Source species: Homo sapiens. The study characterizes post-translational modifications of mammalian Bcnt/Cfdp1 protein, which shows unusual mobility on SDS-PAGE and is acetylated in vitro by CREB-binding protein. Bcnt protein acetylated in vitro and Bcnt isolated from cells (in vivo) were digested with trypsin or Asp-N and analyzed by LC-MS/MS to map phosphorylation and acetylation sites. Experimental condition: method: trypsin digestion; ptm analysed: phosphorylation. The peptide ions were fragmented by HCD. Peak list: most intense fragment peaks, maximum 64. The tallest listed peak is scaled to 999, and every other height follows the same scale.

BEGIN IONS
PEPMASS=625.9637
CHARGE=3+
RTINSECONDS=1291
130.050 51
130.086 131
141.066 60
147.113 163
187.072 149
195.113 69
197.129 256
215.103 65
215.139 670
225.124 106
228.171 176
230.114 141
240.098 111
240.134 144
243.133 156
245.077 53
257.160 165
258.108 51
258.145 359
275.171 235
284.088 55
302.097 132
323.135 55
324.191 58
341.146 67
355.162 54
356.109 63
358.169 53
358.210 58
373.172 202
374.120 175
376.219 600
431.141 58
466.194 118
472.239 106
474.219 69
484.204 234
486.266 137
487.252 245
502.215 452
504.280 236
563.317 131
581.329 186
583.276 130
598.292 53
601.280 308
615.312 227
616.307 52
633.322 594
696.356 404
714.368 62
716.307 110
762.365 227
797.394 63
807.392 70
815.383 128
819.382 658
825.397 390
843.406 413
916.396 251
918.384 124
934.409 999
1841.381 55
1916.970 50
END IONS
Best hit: ELVKEDEVDGEEQTQK
Chance of being right: 99%
Molecular formula: C77H126N20O34
Theoretical neutral mass: 1874.8745 Da
Mass error: -2.8 ppm
Matched intensity: 80%
Protein: Craniofacial development protein 1 (CFDP1, Q9UEE9)
Organism: Homo sapiens
Observed mass: 1874.869 Da
Assigned peaks: y1-NH3 130.09, y1 147.11, internal-GE 187.07, internal-VD 215.10, a2 215.14, b2-H2O 225.12, internal-VK 228.17, internal-QT 230.11, internal-EQ-H2O 240.10, b2 243.13, internal-ED 245.08, y2-H2O 257.16, internal-EQ 258.11, y2-NH3 258.15, y2 275.17, internal-DGE-H2O 284.09, internal-DGE 302.10, b3-H2O 324.19, internal-EDE-H2O 356.11, y3-H2O 358.21, y6-NH3++ 373.17, internal-EDE 374.12, y3 376.22, internal-DGEE 431.14, internal-VKED 472.24, y4-H2O 486.27, y4-NH3 487.25, internal-KEDE 502.22, y4 504.28, b5-H2O 581.33, y5-H2O 615.31, y5 633.32, b6-H2O 696.36, b6 714.37, y6 762.37, y7 819.38, b7-H2O 825.40, b7 843.41, y8-H2O 916.40, y8 934.41